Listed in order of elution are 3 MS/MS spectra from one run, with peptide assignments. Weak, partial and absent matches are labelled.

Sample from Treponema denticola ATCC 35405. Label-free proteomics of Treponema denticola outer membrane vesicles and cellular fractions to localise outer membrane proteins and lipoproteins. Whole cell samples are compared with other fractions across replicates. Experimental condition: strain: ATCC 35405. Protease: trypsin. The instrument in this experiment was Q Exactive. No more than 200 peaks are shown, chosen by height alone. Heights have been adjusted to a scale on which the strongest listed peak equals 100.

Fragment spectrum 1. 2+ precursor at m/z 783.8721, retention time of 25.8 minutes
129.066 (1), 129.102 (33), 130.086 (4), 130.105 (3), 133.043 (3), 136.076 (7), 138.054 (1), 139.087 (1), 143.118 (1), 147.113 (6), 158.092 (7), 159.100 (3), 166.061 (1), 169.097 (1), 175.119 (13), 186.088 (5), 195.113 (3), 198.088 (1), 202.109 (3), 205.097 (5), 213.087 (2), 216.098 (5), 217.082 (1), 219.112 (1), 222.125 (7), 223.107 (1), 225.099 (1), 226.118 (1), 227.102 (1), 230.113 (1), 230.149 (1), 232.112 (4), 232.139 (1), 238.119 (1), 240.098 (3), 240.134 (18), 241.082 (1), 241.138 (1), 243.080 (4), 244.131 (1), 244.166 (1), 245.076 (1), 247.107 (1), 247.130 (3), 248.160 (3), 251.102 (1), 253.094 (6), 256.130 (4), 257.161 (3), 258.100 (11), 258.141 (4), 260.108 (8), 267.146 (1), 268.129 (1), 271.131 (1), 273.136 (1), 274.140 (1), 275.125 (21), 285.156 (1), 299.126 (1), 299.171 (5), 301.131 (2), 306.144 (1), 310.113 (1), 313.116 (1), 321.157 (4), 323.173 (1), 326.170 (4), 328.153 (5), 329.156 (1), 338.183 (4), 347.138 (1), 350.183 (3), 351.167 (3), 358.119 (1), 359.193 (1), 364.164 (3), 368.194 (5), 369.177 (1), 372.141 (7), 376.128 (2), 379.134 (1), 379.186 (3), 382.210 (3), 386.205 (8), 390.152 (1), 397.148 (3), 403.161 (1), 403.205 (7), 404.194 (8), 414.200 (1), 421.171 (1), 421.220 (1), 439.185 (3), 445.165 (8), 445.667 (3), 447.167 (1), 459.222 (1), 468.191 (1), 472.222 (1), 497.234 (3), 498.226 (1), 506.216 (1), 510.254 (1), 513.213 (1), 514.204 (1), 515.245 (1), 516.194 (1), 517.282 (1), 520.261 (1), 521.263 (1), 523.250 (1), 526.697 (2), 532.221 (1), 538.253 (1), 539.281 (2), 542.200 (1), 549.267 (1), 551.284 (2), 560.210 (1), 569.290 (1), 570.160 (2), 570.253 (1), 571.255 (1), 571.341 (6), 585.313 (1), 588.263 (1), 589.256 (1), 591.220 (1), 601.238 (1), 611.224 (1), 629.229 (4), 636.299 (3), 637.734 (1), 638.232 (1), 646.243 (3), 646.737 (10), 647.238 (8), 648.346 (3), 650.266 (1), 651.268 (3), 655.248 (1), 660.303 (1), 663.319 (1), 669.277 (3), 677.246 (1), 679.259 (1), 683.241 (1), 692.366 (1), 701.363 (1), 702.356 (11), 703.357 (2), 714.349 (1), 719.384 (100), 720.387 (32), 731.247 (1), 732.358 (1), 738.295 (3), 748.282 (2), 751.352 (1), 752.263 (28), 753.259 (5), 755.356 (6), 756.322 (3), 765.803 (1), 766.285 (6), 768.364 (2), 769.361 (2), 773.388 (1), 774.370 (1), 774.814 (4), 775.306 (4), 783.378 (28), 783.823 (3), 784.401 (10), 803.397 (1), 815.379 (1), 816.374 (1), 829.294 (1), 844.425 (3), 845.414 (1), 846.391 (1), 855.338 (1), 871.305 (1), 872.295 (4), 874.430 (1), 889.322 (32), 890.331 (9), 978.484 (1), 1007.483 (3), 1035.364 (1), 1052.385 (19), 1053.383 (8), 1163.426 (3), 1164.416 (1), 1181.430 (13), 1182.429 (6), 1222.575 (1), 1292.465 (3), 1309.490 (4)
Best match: no confident match

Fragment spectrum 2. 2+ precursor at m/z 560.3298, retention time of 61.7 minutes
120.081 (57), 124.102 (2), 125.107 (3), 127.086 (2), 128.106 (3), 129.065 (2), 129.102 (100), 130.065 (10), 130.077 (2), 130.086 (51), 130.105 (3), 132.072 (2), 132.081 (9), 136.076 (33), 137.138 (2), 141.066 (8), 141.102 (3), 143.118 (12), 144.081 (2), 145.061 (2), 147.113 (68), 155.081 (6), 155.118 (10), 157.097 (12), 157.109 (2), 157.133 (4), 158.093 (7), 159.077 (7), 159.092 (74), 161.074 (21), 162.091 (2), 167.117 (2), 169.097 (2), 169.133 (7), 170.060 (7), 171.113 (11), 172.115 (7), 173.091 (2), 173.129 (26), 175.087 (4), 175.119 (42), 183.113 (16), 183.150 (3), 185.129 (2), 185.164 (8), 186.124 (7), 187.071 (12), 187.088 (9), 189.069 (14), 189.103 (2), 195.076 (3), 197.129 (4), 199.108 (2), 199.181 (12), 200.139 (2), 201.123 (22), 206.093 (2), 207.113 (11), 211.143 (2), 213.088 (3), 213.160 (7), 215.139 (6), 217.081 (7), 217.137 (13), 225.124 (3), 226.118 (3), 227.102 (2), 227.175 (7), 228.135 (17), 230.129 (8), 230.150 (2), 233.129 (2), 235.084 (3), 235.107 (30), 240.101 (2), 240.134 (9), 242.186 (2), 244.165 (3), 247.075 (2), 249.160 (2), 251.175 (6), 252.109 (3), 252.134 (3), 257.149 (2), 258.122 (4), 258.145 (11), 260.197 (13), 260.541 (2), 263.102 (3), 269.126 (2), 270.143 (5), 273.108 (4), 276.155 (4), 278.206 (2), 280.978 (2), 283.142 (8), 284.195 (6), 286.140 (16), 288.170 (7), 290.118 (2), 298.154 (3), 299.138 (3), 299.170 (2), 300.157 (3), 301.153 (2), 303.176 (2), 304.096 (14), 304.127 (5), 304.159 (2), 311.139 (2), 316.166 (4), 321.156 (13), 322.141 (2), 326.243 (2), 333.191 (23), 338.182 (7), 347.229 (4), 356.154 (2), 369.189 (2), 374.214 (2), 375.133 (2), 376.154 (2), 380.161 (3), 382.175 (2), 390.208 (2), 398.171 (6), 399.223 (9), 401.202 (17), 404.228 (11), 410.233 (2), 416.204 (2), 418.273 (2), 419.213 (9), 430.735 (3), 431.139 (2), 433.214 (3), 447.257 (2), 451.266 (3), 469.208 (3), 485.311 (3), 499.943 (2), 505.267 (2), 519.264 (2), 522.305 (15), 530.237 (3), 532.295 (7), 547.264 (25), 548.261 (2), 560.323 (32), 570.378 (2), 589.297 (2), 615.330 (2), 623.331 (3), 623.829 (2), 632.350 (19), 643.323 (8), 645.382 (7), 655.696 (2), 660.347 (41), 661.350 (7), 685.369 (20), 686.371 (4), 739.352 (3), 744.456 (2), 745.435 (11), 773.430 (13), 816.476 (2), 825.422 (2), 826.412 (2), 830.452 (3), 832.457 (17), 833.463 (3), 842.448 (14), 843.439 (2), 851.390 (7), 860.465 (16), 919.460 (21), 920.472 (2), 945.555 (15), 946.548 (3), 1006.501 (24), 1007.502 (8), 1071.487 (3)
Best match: REFNLLSLK (70%)
Peak labels:
129.102	y(1)-H2O
147.113	y(1)
120.081	F immonium
130.086	y(1)-NH3
660.347	b(5)
547.264	b(4)
632.350	a(5)
860.465	b(7)
842.448	b(7)-H2O
260.197	y(2)
773.430	b(6)
745.435	a(6)
643.323	b(5)-NH3
661.350	b(5) isotope
347.229	y(3)
430.735	b(7)++
530.237	b(4)-NH3
269.126	b(2)-NH3
843.439	b(7)-NH3
242.186	y(2)-H2O
519.264	a(4)

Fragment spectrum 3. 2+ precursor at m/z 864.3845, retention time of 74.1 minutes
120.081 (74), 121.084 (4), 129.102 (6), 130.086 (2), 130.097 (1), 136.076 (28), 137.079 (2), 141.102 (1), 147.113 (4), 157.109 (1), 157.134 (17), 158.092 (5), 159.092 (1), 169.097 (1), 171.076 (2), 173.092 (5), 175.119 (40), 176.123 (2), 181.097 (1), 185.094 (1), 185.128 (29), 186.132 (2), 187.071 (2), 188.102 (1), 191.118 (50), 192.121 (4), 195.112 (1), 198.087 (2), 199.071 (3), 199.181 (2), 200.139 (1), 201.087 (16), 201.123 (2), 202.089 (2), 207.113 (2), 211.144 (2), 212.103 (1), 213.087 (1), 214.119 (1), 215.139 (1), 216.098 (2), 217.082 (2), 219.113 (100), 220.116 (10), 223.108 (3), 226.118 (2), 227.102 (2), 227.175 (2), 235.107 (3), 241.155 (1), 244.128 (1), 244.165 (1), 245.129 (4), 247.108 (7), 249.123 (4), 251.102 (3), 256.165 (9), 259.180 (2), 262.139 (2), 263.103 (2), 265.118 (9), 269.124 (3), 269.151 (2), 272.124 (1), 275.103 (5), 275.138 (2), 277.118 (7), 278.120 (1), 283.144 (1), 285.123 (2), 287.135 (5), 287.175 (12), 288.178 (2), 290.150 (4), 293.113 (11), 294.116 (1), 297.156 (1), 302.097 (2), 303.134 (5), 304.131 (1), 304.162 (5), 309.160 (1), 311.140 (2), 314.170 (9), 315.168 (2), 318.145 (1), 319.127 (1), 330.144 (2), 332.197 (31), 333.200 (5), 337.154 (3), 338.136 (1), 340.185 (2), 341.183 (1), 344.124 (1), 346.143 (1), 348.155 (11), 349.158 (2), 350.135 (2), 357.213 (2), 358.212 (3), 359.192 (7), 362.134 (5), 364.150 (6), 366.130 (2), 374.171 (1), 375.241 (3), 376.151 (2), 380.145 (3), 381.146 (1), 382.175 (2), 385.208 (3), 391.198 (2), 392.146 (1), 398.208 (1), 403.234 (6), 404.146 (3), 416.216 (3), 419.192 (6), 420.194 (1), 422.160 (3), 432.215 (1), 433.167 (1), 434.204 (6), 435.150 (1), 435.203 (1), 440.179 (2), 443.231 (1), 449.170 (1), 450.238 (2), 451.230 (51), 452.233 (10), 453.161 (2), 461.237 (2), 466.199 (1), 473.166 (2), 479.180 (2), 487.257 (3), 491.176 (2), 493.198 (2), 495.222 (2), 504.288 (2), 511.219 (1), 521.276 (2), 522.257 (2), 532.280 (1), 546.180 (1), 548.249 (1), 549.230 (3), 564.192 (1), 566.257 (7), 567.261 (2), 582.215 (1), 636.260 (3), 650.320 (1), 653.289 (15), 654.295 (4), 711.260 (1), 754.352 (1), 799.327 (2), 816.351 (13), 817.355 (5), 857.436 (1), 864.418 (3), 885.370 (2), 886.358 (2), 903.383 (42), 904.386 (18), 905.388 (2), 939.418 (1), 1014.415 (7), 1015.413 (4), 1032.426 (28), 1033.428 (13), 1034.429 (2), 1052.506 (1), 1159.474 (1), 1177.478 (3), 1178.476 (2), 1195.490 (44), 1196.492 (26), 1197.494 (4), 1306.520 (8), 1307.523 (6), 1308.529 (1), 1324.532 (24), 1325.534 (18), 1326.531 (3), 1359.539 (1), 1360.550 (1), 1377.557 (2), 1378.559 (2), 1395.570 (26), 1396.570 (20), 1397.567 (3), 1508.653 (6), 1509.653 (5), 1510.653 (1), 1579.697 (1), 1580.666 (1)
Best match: no confident match